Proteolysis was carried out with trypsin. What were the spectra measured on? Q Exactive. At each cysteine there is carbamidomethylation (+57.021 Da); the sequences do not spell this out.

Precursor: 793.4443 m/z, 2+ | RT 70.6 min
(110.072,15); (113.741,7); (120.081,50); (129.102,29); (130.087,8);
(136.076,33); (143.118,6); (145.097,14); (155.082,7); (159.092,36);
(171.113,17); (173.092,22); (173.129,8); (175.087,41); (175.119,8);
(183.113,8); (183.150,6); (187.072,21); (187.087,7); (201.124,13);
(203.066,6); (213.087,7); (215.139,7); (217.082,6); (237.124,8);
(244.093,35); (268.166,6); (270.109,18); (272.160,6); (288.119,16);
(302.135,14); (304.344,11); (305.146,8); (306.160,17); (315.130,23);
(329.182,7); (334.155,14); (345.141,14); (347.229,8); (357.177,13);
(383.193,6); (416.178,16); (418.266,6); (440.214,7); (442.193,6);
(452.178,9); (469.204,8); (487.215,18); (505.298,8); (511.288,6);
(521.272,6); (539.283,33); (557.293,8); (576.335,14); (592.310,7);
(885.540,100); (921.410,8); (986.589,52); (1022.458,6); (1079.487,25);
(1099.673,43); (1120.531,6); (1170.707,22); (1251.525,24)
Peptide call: ATDQALTPLVASASLK
Est. probability: 99%
Calculated monoisotopic mass: 1584.8723 Da | Precursor mass error: +1.1 ppm | Explained intensity: 44% | Bond coverage: 10 of 15 | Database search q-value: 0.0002 | Neutral mass: 1584.874 Da | Residues whose order the peaks leave open: A1-T2, P8-V10, S14-K16
Fragment assignments:
347.229	y3+
418.266	y4+
505.298	y5+
576.335	y6+
885.540	y9+
986.589	y10+
1099.673	y11+
1170.707	y12+
173.092	b2+
288.119	b3+
416.178	b4+
487.215	b5+
129.102	y1-H2O+
130.087	y1-NH3+
155.082	b2-H2O+
270.109	b3-H2O+
469.204	b5-H2O+
145.097	a2+
272.160	ASL internal
315.130	DQA internal
329.182	VASA internal
345.141	TDQ internal